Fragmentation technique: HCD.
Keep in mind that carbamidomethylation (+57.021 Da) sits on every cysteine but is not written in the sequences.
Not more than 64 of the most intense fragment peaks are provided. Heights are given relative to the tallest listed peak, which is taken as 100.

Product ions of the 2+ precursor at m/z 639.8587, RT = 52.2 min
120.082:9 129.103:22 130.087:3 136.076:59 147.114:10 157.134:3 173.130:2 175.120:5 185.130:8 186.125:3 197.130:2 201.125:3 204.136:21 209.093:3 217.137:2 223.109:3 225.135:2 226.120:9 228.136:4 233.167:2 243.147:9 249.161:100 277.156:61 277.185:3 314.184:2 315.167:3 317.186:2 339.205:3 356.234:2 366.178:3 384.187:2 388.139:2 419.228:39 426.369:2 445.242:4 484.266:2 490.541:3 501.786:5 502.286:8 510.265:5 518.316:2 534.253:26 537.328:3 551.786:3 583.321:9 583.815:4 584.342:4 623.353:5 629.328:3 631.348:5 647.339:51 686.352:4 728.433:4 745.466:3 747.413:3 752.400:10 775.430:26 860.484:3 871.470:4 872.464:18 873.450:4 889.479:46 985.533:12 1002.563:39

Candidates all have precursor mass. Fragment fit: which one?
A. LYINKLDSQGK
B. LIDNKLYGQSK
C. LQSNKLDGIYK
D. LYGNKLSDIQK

A. b and y ions matched in the spectrum: 14 for A, 5 for B, 2 for C and 5 for D.

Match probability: 99%
Fragment assignments:
ion	m/z
y1	147.11
y2	204.14
y4	419.23
y5	534.25
y6	647.34
y7	775.43
y8	889.48
y8++	445.24
y9	1002.56
y9++	501.79
y10++	583.32
b2	277.16
b6	745.47
b7	860.48
y1-H2O	129.10
y1-NH3	130.09
y2-H2O	186.13
y3-H2O	314.18
y3-NH3	315.17
y6-H2O	629.33
y8-H2O	871.47
y9-NH3	985.53
b6-NH3	728.43
a2	249.16
precursor-NH3++	631.35
int(IN)	228.14
int(NK)	243.15
int(INK)	356.23
immonium Y	136.08